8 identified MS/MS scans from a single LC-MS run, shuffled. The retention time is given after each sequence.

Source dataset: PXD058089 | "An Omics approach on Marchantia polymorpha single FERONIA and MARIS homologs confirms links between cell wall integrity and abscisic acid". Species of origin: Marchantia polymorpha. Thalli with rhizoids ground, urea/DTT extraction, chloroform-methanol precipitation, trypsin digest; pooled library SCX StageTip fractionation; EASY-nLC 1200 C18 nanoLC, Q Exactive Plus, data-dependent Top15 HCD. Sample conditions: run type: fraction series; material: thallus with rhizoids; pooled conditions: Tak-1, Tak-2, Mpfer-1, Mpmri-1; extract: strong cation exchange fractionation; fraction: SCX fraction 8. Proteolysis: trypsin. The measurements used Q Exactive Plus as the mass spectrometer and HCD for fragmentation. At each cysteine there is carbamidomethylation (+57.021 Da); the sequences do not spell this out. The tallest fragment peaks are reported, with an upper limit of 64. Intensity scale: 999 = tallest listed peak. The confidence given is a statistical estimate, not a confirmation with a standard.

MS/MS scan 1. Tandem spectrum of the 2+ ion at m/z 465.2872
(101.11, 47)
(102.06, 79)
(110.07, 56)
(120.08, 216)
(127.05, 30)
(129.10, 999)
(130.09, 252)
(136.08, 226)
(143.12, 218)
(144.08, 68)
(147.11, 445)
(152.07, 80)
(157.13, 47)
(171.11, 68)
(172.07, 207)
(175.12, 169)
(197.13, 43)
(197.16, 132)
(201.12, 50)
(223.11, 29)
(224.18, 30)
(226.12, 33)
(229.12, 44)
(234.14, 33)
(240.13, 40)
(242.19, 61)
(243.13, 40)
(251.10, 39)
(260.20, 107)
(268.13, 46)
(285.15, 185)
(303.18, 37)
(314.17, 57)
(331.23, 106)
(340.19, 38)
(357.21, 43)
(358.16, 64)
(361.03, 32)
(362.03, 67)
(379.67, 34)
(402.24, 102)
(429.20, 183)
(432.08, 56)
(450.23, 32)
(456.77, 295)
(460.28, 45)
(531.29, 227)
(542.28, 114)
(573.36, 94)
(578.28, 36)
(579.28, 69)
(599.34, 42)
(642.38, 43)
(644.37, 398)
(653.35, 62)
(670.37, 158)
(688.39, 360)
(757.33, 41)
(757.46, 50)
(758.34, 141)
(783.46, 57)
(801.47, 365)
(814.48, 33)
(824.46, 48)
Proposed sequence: KLDIEAIK (99%)
Fragment annotation:
129.10  y1-H2O+
147.11  y1+
801.47  y7+
688.39  y6+
456.77  prec-NH3++
130.09  y1-NH3+
429.20  int DIEA
670.37  b6+
260.20  y2+
331.23  y3+
573.36  y5+
102.06  imm E
358.16  int DIE
653.35  b6-NH3+
242.19  b2+
783.46  b7+
314.17  int IEA
101.11  a1+
460.28  y4+
642.38  a6+
357.21  b3+
599.34  b5+
340.19  b3-NH3+
224.18  b2-H2O+
Probably co-isolated: NGLLEVQR, 2+, precursor 464.76. Ions: b2+ 172.07, y1+ 175.12, b3+ 285.15, y2+ 303.18, y3+ 402.24, y4+ 531.29, y5+ 644.37, y6+ 757.46, y7+ 814.48
tR = 46.0 min

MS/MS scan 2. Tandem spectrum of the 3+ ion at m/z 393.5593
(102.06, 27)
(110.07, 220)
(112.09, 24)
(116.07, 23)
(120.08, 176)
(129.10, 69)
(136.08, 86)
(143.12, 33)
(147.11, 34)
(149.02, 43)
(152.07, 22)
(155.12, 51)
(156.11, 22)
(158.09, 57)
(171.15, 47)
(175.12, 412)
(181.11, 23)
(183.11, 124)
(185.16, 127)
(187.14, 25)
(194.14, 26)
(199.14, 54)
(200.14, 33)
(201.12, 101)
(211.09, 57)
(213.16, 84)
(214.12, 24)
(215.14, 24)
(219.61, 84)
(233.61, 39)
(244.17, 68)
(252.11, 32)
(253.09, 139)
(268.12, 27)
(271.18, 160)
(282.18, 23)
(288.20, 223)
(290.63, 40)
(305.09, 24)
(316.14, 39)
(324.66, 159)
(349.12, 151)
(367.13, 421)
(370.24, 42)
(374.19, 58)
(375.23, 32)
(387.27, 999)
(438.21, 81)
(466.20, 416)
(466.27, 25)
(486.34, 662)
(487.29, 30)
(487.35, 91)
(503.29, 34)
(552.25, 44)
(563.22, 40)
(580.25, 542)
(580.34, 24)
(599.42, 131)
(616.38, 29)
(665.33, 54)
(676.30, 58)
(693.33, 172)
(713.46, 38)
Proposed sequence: HDNVNIVVIR (99%)
Fragment annotation:
387.27  y3+
486.34  y4+
580.25  b5+
367.13  b3+
466.20  b4+
175.12  y1+
288.20  y2+
110.07  imm H
693.33  b6+
271.18  y2-NH3+
349.12  b3-H2O+
253.09  b2+
599.42  y5+
185.16  int IV-CO
213.16  int IV
438.21  a4+
676.30  b6-NH3+
158.09  y1-NH3+
199.14  int VV
665.33  a6+
171.15  int VV-CO
552.25  a5+
370.24  y3-NH3+
563.22  b5-NH3+
290.63  b5++
233.61  b4++
713.46  y6+
194.14  y3++
214.12  int NV
112.09  imm R-NH3
tR = 51.6 min

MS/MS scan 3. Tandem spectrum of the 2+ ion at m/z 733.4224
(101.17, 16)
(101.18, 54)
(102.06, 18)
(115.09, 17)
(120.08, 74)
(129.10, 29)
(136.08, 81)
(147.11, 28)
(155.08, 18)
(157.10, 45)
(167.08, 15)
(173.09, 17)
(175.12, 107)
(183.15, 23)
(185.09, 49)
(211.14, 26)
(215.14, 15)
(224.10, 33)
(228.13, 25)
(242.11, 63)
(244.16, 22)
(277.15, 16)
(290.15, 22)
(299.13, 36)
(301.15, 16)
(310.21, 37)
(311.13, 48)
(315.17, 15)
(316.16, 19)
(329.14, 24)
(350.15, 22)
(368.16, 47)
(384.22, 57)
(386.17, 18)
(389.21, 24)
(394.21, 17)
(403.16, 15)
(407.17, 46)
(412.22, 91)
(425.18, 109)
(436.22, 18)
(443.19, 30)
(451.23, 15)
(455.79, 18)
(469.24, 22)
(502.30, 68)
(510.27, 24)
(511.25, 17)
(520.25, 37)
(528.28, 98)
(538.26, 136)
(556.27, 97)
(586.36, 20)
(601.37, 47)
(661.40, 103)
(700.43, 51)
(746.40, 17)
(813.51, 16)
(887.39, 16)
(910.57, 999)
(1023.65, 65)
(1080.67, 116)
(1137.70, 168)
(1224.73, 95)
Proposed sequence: SGPSGGLPIVVLVDR (99%)
Fragment annotation:
910.57  y8+
1137.70  y11+
538.26  b7-H2O+
1080.67  y10+
425.18  b6-H2O+
175.12  y1+
661.40  y13++
528.28  a7+
556.27  b7+
1224.73  y12+
412.22  int PSGGL
502.30  y4+
1023.65  y9+
242.11  b3+
700.43  y6+
185.09  int PS
311.13  b4-H2O+
368.16  b5-H2O+
601.37  y5+
157.10  int PS-CO
310.21  int PIV
299.13  int GPSG
224.10  b3-H2O+
443.19  b6+
211.14  int LP
228.13  int GGL
329.14  b4+
389.21  y3+
183.15  int LP-CO
290.15  y2+
386.17  b5+
155.08  int GP
455.79  y8++
813.51  y7+
301.15  a4+
167.08  int PS-H2O
315.17  int SGGL
tR = 87.0 min

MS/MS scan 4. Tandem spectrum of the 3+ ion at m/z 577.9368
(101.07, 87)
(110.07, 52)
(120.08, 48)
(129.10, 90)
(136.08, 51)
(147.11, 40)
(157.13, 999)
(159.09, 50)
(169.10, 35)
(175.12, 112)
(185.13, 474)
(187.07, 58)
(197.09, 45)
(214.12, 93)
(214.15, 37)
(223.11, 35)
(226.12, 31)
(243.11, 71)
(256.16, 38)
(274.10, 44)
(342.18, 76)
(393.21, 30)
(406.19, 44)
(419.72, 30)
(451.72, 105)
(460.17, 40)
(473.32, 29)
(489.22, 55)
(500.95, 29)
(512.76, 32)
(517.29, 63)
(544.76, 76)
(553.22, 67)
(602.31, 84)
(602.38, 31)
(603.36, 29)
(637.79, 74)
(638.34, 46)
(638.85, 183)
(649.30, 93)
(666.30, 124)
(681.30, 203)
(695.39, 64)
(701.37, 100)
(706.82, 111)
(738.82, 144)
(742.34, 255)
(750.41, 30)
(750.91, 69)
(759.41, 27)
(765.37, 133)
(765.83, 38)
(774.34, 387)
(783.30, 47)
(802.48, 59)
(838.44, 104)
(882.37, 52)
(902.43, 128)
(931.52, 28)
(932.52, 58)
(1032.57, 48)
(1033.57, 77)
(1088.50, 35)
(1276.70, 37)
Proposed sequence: ALADSGEWHVIM[Oxidation]ACR (99%)
Fragment annotation:
157.13  a2+
185.13  b2+
774.34  y13++
742.34  y13-CH4SO++
681.30  y11++
738.82  y12++
765.37  y6+
902.43  y7+
666.30  y5+
175.12  y1+
706.82  y12-CH4SO++
451.72  y7++
838.44  y7-CH4SO+
701.37  y6-CH4SO+
649.30  y11-CH4SO++
602.31  y5-CH4SO+
544.76  y8++
637.79  y10++
553.22  y4+
187.07  int AD
489.22  y4-CH4SO+
110.07  imm H
159.09  imm W
406.19  y3+
274.10  int ADS
256.16  b3+
765.83  y13-NH3++
1088.50  y8+
512.76  y8-CH4SO++
419.72  y7-CH4SO++
tR = 68.6 min

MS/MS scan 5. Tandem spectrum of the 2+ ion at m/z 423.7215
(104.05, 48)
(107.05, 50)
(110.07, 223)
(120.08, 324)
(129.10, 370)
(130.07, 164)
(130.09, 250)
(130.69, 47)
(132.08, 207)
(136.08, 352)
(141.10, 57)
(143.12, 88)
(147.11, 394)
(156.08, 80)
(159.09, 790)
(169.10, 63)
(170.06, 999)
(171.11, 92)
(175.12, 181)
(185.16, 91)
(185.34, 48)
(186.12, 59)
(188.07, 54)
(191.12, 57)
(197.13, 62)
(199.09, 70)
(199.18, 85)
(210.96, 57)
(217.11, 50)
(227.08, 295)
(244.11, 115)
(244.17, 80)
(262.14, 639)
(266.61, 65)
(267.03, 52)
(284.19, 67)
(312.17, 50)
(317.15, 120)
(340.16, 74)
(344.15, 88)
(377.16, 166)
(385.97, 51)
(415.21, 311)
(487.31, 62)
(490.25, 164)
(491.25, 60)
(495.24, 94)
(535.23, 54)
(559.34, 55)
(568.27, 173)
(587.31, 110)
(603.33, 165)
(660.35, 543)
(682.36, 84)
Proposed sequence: WGLLDDK (99%)
Fragment annotation:
159.09  imm W
262.14  y2+
660.35  y6+
147.11  y1+
129.10  y1-H2O+
415.21  prec-NH3++
130.09  y1-NH3+
377.16  y3+
603.33  y5+
490.25  y4+
244.11  b2+
344.15  int LDD
284.19  int GLL
tR = 67.9 min

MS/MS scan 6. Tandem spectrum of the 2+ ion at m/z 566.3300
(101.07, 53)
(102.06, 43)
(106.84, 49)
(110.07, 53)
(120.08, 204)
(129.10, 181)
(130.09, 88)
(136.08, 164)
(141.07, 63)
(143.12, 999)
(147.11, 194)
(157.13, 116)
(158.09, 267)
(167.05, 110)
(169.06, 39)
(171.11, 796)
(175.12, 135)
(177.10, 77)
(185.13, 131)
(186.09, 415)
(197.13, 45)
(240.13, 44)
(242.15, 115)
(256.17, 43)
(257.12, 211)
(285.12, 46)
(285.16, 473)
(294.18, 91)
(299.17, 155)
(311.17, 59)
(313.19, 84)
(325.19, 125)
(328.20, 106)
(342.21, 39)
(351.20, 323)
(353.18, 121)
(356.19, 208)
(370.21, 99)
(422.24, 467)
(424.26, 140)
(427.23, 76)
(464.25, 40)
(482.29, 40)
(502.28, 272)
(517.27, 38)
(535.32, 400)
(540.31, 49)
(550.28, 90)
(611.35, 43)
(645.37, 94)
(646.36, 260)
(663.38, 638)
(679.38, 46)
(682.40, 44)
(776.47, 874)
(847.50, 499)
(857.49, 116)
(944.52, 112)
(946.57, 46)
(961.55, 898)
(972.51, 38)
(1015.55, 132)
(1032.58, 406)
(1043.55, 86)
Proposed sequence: VANALQIAGFK (99%)
Fragment annotation:
143.12  a2+
961.55  y9+
776.47  y7+
171.11  b2+
663.38  y6+
847.50  y8+
285.16  b3+
422.24  y4+
186.09  int AN
1032.58  y10+
535.32  y5+
351.20  y3+
158.09  int AN-CO
646.36  y6-NH3+
257.12  int ANA
356.19  b4+
120.08  imm F
147.11  y1+
129.10  y1-H2O+
299.17  int NAL
424.26  y8++
1015.55  y10-NH3+
185.13  int AL
157.13  int AL-CO
242.15  int LQ
944.52  y9-NH3+
328.20  a4+
370.21  int ANAL
294.18  y2+
130.09  y1-NH3+
313.19  int ALQ
427.23  int NALQ
101.07  imm Q
tR = 75.5 min

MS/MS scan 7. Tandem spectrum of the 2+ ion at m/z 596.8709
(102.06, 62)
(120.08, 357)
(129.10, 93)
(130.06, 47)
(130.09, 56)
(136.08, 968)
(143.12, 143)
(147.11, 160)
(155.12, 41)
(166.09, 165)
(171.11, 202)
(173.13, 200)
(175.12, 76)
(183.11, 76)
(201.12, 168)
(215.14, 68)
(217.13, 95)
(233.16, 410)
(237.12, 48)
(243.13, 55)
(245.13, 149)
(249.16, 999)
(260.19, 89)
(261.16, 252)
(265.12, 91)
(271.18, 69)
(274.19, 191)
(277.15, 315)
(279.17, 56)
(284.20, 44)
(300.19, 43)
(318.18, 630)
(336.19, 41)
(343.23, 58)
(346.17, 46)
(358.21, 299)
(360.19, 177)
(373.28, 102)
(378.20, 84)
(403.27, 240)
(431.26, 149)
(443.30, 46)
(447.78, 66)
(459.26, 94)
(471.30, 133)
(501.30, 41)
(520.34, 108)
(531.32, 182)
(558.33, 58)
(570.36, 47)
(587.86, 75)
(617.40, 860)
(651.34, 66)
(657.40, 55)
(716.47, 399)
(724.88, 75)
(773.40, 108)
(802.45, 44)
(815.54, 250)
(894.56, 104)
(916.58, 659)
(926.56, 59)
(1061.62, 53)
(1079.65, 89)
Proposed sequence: LYTVVPFLLK (99%)
Fragment annotation:
249.16  a2+
136.08  imm Y
617.40  y5+
916.58  y8+
233.16  int FL-CO
716.47  y6+
120.08  imm F
277.15  b2+
358.21  int PFL
261.16  int FL
815.54  y7+
173.13  int TV-CO
531.32  y9-H2O++
360.19  b3-H2O+
201.12  int TV
147.11  y1+
245.13  int PF
471.30  int PFLL
373.28  y3+
217.13  int PF-CO
459.26  b4-H2O+
129.10  y1-H2O+
265.12  int YT
1079.65  y9+
260.19  y2+
378.20  b3+
183.11  int TV-H2O
587.86  prec-H2O++
558.33  b5-H2O+
130.09  y1-NH3+
237.12  int YT-CO
802.45  b7-H2O+
300.19  int TVV
tR = 91.1 min

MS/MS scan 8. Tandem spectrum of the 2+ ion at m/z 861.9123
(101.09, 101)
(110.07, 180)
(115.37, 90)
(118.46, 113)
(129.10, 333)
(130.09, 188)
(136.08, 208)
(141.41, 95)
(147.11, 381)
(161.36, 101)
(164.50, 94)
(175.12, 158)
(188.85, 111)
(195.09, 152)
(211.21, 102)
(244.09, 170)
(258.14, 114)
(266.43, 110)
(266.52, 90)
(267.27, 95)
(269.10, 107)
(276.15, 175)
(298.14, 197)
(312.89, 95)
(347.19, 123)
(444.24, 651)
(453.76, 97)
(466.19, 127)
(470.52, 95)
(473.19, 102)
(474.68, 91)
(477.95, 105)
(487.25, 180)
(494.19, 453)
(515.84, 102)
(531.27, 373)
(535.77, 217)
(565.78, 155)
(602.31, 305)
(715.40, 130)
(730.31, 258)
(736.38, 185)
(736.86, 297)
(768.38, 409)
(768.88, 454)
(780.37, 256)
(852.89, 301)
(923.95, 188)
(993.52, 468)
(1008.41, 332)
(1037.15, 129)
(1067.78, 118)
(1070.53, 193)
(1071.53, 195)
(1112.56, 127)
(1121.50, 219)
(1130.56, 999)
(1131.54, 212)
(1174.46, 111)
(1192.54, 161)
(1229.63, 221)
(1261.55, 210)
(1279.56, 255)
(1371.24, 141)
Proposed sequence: YSNEVHMFIASPAEK (99%)
Fragment annotation:
1130.56  y10+
444.24  y4+
993.52  y9+
494.19  b4+
147.11  y1+
531.27  y5+
129.10  y1-H2O+
1008.41  b8+
602.31  y6+
852.89  prec-H2O++
736.86  y13++
730.31  b6+
780.37  y14++
1279.56  b11+
1229.63  y11+
1121.50  b9+
1261.55  b11-H2O+
136.08  imm Y
298.14  int PAE
130.09  y1-NH3+
110.07  imm H
276.15  y2+
244.09  int NE
1192.54  b10+
565.78  y10++
715.40  y7+
466.19  a4+
1112.56  y10-H2O+
347.19  y3+
258.14  y2-H2O+
269.10  int HM
tR = 65.4 min